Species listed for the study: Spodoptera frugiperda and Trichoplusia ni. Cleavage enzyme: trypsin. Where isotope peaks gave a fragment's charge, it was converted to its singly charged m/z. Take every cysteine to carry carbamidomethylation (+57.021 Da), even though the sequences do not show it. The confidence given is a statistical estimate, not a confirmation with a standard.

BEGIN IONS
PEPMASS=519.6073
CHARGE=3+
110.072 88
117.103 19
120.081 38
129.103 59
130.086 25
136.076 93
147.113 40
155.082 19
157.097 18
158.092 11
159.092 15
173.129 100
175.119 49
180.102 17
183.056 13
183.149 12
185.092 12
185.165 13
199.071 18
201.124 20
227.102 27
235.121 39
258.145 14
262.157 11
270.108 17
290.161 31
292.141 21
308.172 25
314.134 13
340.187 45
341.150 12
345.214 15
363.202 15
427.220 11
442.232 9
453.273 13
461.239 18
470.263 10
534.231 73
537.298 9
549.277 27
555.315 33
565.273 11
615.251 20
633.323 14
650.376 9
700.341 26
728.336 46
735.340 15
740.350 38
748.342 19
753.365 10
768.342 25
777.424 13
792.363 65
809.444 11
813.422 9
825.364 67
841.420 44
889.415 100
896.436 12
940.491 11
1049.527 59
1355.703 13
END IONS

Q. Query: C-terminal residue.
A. It is arginine (R).

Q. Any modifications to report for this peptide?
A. No modifications to list.

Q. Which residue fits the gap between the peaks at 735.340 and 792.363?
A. Observed difference: 57.023. Matching residue: glycine (G). Residue mass: 57.021.

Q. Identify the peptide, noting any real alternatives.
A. KSPEIIPGGEWTSR
Probability: 99%
Could also be: none in contention

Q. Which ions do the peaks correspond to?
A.
y1 +R	175.12
y3 +TS	363.20
y4 +W	549.28
y6 +GE	735.34
y7 +G	792.36
y8 +P	889.42
b3^2 +KSP	157.10
b4 +E	442.23
b5 +I	555.32
y1-NH3	158.09
b5-H2O	537.30
internal SPE	314.13
internal PEI	340.19
internal SPEI	427.22
internal PEII	453.27
immonium W	159.09